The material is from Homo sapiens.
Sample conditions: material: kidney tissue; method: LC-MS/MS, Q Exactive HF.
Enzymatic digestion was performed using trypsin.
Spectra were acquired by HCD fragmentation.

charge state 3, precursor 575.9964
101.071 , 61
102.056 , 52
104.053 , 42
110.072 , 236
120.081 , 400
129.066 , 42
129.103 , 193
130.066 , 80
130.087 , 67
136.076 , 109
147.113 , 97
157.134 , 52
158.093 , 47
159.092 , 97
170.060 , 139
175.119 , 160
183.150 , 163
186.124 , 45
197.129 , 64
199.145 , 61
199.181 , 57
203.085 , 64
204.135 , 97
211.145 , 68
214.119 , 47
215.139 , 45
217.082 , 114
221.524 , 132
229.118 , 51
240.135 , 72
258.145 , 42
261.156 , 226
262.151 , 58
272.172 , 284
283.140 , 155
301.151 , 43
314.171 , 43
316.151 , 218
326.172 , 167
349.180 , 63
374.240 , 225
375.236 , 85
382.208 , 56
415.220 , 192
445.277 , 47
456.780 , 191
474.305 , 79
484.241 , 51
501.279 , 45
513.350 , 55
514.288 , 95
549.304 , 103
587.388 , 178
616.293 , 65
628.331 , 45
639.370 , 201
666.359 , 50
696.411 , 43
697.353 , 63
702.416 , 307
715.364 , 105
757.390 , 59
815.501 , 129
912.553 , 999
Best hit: TDVVVNSVPLDLVLSR, probability 0.99
Modified residues: none; Intensity explained: 45%; Cleavages seen: 14 of 15; From protein: Protein mono-ADP-ribosyltransferase PARP14 (PARP14, Q460N5); Measured neutral mass: 1724.967 Da; Order not fixed by the main ion series: T1-D2
Matched peaks: y1-17 158.09, y1 175.12, b2 217.08, y2 262.15, internal VNS-18 283.14, internal VNS 301.15, internal DVV 314.17, b3 316.15, internal PLD 326.17, y3 375.24, b4 415.22, y8^2+ 456.78, y4 474.31, b5 514.29, y5 587.39, b6 628.33, b7-18 697.35, y6 702.42, b7 715.36, y7 815.50, y8 912.55